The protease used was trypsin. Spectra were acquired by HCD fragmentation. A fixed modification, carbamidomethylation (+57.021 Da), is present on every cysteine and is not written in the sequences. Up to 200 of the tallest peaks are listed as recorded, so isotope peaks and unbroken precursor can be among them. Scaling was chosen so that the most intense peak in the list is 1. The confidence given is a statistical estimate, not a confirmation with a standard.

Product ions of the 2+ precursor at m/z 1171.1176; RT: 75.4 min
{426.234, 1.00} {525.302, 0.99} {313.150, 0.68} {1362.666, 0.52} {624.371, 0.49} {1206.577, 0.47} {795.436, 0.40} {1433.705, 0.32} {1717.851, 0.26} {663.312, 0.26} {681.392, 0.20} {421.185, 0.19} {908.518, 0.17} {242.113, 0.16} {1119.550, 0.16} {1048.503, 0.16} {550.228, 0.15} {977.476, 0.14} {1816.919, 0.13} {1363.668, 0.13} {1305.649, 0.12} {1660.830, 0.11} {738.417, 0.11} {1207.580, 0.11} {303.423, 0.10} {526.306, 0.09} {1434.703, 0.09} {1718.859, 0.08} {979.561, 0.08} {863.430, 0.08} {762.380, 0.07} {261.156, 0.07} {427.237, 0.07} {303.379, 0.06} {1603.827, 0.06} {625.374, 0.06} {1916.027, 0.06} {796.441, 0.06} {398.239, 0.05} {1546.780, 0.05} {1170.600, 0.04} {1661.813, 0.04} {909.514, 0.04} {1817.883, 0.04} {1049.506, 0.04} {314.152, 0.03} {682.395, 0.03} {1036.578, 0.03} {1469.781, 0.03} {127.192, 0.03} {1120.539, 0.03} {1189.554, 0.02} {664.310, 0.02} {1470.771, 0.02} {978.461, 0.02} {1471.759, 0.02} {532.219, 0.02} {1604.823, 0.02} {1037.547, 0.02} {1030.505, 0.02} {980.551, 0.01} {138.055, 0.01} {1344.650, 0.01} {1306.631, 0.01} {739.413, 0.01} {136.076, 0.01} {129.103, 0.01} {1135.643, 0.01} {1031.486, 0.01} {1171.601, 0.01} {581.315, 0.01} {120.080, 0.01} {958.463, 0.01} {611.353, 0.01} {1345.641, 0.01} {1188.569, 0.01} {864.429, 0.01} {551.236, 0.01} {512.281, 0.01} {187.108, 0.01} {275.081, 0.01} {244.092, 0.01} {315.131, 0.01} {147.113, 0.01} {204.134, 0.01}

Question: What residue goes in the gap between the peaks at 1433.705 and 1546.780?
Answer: The distance between the peaks is 113.075, which fits the residue mass of leucine or isoleucine (L/I), 113.084.

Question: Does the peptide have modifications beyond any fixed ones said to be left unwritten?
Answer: Yes, specifically acetylation on the N-terminus.

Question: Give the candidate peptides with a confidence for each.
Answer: [Acetyl]-AQAIVVGGGLAGVSAANTVLECGGK - near certain

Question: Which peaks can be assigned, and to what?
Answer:
* 147.113 = y1
* 204.134 = y2
* 261.156 = y3
* 421.185 = y4
* 550.228 = y5
* 663.312 = y6
* 762.380 = y7
* 863.430 = y8
* 977.476 = y9
* 1048.503 = y10
* 1119.550 = y11
* 1206.577 = y12
* 1305.649 = y13
* 1362.666 = y14
* 1433.705 = y15
* 1546.780 = y16
* 1660.830 = y18
* 1717.851 = y19
* 1816.919 = y20
* 242.113 = b2
* 313.150 = b3
* 426.234 = b4
* 525.302 = b5
* 624.371 = b6
* 681.392 = b7
* 738.417 = b8
* 795.436 = b9
* 908.518 = b10
* 979.561 = b11
* 1036.578 = b12
* 1135.643 = b13
* 129.103 = y1-H2O
* 187.108 = y2-NH3
* 532.219 = y5-H2O
* 1030.505 = y10-H2O
* 1031.486 = y10-NH3
* 1188.569 = y12-H2O
* 1189.554 = y12-NH3
* 1344.650 = y14-H2O
* 398.239 = a4
* 275.081 = int. CGG
* 314.152 = b3 isotope
* 427.237 = b4 isotope
* 526.306 = b5 isotope
* 551.236 = y5 isotope
* 625.374 = b6 isotope
* 664.310 = y6 isotope
* 682.395 = b7 isotope
* 796.441 = b9 isotope
* 864.429 = y8 isotope
* 909.514 = b10 isotope
* 1049.506 = y10 isotope
* 1207.580 = y12 isotope
* 1363.668 = y14 isotope
* 1434.703 = y15 isotope
* 1718.859 = y19 isotope

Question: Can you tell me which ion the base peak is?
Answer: It is b4 at m/z 426.234: the first 4 residues (AQAI), charge 1+.

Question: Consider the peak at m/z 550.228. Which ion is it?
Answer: The ion observed at m/z 550.228 is y5. It represents the last 5 residues (ECGGK), charge 1+.

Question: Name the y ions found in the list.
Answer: y1, y2, y3, y4, y5, y6, y7, y8, y9, y10, y11, y12, y13, y14, y15, y16, y18, y19 and y20.